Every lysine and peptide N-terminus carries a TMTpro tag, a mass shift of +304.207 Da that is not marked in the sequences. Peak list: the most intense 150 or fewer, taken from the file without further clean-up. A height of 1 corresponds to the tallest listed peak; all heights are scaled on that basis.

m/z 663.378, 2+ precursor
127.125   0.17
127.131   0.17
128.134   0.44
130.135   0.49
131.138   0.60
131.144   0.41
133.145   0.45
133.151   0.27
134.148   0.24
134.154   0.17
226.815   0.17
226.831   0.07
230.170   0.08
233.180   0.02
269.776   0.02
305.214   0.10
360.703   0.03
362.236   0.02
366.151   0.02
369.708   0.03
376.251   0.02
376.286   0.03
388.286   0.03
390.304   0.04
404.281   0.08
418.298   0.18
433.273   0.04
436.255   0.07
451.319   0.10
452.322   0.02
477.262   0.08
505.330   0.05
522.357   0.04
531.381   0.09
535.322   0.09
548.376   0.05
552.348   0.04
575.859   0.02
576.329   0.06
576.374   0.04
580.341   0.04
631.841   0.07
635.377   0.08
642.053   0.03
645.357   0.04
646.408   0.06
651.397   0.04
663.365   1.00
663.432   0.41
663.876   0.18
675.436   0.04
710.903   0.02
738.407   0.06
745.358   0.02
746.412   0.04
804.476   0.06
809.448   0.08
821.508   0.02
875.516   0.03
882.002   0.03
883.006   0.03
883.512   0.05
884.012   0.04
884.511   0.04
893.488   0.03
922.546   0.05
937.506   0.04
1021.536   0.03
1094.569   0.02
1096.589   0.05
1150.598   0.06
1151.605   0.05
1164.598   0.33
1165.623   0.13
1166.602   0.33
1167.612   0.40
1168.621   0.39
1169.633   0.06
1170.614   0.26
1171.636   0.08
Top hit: GAFTGAQTLR (0.90)
PTMs: only the fixed ones | Molecular formula: C52[13C]7H97N15[15N]2O17 | Calculated monoisotopic mass: 1324.7424 Da | Matched intensity: 40% | Bonds covered: 6 of 9 | Observed mass: 1324.741 Da
Annotation: 746.412 is y7, 893.488 is y8, 362.236 is b1, 433.273 is b2, 580.341 is b3, 738.407 is b5, 809.448 is b6, 937.506 is b7, 1021.536 is b8-NH3, 552.348 is a3, 305.214 is whole tag, 127.125 is tag reporter, 127.131 is tag reporter, 128.134 is tag reporter, 130.135 is tag reporter, 131.138 is tag reporter, 131.144 is tag reporter, 133.145 is tag reporter, 133.151 is tag reporter, 134.148 is tag reporter, 134.154 is tag reporter

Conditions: Proteins were proteolysed with trypsin. Recorded on Orbitrap Fusion Lumos.